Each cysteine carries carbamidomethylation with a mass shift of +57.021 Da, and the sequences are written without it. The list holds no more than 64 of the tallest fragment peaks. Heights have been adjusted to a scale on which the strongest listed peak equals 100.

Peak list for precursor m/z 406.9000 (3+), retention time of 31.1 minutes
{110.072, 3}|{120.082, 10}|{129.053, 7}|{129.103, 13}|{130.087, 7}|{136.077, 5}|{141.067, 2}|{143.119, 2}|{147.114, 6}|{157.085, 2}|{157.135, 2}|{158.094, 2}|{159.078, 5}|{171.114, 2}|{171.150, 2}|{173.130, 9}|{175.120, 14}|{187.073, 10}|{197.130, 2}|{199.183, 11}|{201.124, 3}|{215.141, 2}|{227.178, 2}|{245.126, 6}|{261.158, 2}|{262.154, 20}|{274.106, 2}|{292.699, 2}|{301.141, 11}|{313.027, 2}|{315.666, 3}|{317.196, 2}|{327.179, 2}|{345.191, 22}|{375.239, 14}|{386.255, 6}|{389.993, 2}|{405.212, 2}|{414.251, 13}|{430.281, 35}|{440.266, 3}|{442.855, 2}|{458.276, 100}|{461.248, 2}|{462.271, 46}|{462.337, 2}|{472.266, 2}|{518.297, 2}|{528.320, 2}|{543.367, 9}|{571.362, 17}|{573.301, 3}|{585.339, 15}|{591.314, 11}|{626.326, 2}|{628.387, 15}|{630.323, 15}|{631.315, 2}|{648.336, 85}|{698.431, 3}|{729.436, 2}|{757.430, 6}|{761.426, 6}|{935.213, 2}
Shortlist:
1. RSTIIGESISR, 0.99
Modifications: none; Precursor error: +4.4 ppm; Explained intensity: 79%; Bond coverage: 8 of 10; From protein: Arginine--tRNA ligase, cytoplasmic (RARS1, P54136); Residues: 213-223; Precursor neutral mass: 1217.678 Da; Residues the ladder does not order: R1-T3
Peak assignments:
143.119 internal-IG-CO
158.094 y1-NH3
159.078 internal-GE-CO
171.114 internal-IG
173.130 internal-SI-CO
175.120 y1
187.073 internal-GE
197.130 internal-TI-H2O
199.183 internal-II-CO
201.124 internal-SI
215.141 internal-TI
227.178 internal-II
245.126 y2-NH3
262.154 y2
274.106 internal-GES
315.666 y6-H2O++
317.196 a3
327.179 b3-H2O
345.191 b3
375.239 y3
430.281 a4
440.266 b4-H2O
458.276 b4
462.271 y4
543.367 a5
571.362 b5
573.301 y5-H2O
591.314 y5
628.387 b6
630.323 y6-H2O
631.315 y6-NH3
648.336 y6
729.436 a7
757.430 b7
761.426 y7

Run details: The sample under study is from Homo sapiens. Fragmentation | HCD.